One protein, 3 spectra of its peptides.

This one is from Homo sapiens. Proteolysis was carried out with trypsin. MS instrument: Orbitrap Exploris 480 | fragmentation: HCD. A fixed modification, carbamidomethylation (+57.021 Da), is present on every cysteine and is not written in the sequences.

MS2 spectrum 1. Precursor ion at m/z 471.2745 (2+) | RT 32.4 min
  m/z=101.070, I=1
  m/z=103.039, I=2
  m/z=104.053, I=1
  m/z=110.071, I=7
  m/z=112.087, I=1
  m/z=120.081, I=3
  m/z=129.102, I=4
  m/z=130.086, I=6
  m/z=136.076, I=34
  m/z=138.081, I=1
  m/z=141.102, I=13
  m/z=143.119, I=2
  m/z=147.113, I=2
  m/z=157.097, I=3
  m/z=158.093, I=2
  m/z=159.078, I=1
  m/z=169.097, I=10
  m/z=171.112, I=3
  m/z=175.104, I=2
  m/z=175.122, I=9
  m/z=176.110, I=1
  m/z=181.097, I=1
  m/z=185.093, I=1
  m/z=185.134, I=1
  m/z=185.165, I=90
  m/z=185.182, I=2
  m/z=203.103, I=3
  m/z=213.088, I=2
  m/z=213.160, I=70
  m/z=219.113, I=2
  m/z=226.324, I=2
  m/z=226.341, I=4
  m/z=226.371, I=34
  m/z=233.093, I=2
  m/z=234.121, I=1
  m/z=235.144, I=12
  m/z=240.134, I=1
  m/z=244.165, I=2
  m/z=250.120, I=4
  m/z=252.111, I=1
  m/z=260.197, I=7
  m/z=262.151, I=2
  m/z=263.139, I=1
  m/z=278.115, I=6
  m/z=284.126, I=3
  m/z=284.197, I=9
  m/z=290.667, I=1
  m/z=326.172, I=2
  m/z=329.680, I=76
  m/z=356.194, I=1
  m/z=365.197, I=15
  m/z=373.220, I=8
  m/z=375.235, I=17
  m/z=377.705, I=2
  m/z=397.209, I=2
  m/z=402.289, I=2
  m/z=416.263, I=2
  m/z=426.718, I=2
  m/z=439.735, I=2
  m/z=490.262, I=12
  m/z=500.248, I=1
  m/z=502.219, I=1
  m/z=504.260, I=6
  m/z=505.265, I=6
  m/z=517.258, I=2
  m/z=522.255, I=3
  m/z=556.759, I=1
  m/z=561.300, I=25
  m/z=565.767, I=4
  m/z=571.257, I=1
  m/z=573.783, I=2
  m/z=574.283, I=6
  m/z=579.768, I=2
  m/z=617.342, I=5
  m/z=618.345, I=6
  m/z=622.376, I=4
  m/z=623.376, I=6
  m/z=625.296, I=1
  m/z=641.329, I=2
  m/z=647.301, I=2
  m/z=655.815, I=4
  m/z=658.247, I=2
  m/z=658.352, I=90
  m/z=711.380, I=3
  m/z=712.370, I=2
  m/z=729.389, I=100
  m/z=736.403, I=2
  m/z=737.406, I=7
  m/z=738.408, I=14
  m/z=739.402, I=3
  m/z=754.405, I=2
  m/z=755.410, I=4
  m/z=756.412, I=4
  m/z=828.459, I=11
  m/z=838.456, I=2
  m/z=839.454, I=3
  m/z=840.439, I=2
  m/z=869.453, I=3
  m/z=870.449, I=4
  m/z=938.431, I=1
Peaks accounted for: y7+ (729.39); a2+ (185.17); y6+ (658.35); y6++ (329.68); b2+ (213.16); y5+ (561.30); y3+ (375.24); y7++ (365.20); internal-AP-CO (141.10); y4+ (490.26); y8+ (828.46); internal-AP (169.10); b3+ (284.20); y1+ (175.12); y7-H2O+ (711.38); internal-PAD (284.13); internal-VA (171.11); y7-NH3+ (712.37); y2+ (262.15); y6-NH3+ (641.33); y1-NH3+ (158.09); internal-PADL (397.21); internal-VA-CO (143.12); y7-H2O++ (356.19); internal-APA (240.13); immonium R-NH3 (112.09)
Interpretation: LVAPADLSR, 0.99

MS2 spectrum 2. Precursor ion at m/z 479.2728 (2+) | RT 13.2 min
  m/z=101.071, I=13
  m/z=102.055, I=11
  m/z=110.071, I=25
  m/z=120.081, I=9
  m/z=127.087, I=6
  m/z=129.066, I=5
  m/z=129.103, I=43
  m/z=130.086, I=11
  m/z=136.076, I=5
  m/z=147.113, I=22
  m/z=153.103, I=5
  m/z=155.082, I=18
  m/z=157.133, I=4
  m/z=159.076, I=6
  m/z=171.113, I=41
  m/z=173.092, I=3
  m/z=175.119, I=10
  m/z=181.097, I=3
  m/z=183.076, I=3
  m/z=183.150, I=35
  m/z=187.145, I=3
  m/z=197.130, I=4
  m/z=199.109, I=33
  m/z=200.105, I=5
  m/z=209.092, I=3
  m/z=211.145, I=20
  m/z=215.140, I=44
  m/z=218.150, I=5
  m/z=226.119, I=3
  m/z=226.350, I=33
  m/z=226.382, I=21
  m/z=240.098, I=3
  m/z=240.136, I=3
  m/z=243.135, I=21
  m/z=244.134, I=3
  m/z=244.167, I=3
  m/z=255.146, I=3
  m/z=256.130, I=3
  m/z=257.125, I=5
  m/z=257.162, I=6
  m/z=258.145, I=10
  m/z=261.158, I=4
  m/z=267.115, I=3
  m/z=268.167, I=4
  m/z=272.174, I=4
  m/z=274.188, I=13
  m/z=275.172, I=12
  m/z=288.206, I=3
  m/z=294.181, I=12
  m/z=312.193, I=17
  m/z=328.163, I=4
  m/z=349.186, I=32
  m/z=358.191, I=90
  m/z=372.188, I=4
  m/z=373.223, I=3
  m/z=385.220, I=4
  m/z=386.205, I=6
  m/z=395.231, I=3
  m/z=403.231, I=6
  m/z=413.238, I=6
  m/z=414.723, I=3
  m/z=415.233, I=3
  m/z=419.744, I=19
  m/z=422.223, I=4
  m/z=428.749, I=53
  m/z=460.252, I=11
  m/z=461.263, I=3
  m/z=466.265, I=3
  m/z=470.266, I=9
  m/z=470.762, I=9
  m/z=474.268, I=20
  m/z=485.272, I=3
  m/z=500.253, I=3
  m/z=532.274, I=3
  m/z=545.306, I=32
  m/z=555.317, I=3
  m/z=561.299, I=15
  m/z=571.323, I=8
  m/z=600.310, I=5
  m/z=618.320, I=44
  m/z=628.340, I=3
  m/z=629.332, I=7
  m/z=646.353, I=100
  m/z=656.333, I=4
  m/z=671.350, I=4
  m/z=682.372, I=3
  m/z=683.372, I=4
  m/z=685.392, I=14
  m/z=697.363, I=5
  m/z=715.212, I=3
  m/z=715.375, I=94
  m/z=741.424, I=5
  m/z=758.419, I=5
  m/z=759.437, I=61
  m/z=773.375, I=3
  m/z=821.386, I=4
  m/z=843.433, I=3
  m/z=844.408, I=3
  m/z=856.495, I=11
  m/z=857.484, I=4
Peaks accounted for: y6+ (646.35); y7+ (759.44); y8++ (428.75); y1-H2O+ (129.10); a2+ (171.11); b2+ (199.11); y5+ (545.31); y1+ (147.11); y4+ (474.27); y8-H2O++ (419.74); b3+ (312.19); immonium Q (101.07); y2+ (275.17); b3-H2O+ (294.18); y8+ (856.50); y1-NH3+ (130.09); y2-NH3+ (258.15); precursor-NH3++ (470.76); precursor-H2O++ (470.27); y6-NH3+ (629.33); y3-NH3+ (386.21); y2-H2O+ (257.16); y3+ (403.23); b4+ (413.24); y7-H2O+ (741.42); internal-TAAQ (372.19); y3-H2O+ (385.22); internal-AQQ (328.16); b7+ (683.37); b2-H2O+ (181.10); b5-H2O+ (466.27); b6+ (555.32); y6-H2O+ (628.34); b4-H2O+ (395.23)
Interpretation: TPLTAAQQK, 0.99
Probably mixed in: IEPGTSTPR [z=2] - y1+ (175.12); b2+ (243.14); y2+ (272.17); y3+ (373.22); y4+ (460.25); y5+ (561.30); y6+ (618.32); y7+ (715.38)

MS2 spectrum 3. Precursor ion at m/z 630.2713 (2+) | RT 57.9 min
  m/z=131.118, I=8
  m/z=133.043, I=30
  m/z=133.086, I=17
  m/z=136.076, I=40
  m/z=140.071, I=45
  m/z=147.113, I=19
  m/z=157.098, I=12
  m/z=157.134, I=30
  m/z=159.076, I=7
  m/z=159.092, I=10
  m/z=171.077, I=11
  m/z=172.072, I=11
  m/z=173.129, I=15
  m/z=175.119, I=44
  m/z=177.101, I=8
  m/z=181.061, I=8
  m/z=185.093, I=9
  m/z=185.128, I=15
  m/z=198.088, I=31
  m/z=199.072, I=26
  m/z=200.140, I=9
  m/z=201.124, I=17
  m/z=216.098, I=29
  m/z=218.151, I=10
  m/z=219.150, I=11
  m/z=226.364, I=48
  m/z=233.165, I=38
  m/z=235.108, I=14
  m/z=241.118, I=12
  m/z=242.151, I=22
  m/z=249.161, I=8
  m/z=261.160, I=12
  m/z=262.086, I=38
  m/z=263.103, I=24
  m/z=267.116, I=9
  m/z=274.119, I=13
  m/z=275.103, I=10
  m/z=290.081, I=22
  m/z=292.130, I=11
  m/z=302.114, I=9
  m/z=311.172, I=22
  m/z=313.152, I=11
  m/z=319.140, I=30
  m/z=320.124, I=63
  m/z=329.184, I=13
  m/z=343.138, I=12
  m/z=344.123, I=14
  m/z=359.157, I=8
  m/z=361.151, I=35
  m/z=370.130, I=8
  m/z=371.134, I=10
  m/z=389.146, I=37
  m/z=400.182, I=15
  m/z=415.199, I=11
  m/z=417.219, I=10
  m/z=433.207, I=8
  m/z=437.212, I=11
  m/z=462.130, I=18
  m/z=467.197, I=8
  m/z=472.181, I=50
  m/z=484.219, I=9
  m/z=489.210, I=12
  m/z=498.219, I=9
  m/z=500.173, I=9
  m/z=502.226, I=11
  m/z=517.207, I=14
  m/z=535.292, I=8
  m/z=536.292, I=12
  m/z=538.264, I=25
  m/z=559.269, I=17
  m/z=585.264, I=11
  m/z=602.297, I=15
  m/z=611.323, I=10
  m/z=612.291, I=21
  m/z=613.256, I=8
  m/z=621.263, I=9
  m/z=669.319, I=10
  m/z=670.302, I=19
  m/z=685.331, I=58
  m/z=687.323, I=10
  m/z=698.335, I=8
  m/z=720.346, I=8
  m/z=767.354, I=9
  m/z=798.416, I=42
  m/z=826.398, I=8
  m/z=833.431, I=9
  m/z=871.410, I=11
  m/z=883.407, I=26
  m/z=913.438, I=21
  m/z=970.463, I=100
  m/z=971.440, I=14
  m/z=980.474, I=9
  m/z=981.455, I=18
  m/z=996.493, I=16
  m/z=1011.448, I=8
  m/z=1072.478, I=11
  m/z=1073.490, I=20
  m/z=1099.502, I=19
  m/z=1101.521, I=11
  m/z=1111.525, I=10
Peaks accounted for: y8+ (970.46); y5+ (685.33); y1+ (175.12); y6+ (798.42); a2+ (262.09); a1+ (133.04); y4+ (538.26); b2+ (290.08); y7+ (913.44); y9+ (1099.50); b4+ (462.13); y3+ (437.21); precursor-H2O++ (621.26); internal-GDIF (433.21)
Interpretation: CEGDIFTFDR, 0.99

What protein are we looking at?
Protein capicua homolog (CIC, Q96RK0).